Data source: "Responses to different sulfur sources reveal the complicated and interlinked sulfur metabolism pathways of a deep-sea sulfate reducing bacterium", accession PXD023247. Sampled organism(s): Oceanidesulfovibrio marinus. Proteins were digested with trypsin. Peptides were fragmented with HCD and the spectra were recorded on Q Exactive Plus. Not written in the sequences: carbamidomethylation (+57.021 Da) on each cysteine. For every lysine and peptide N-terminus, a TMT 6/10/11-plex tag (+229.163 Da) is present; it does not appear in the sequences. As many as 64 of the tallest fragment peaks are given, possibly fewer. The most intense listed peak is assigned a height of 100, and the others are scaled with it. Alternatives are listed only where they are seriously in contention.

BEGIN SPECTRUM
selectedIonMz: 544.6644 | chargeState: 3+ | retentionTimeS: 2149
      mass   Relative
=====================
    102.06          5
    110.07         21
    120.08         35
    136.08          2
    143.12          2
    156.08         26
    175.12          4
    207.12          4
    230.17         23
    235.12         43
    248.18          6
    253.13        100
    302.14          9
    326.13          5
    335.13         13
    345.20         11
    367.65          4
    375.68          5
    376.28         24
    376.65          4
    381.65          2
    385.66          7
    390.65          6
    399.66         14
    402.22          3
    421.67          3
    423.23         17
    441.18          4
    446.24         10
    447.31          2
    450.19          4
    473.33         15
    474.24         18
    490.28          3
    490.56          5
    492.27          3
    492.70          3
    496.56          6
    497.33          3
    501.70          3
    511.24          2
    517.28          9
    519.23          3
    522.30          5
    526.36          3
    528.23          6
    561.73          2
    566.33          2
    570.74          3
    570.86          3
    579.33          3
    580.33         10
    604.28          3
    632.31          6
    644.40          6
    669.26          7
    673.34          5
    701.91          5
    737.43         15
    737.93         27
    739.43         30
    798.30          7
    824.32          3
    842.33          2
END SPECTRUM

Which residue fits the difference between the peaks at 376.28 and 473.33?
Spacing 97.05 -> proline (P), residue mass 97.05.

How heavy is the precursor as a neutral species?
A neutral mass of 1630.971 Da follows from (m/z − 1.00728) × 3.

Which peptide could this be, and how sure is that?
DFFYKPK
Confidence in the match: near certain, 99%

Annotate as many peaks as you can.
immonium F: 120.08
y1: 376.28
whole tag: 230.17
y2: 473.33
b1: 345.20
b5^2: 580.33
y6^2: 644.40
y4^2: 497.33
b2: 492.27
y5^2: 570.86
immonium Y: 136.08

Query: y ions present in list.
y1, y2, y4, y5 and y6.

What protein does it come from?
MBL fold metallo-hydrolase (E8L03_03655, A0ABX6NCK7), residues 904 to 910.

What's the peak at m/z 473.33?
For m/z 473.33, the assignment is y2: the last 2 residues (PK), charge 1+.

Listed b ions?
b1, b2 and b5.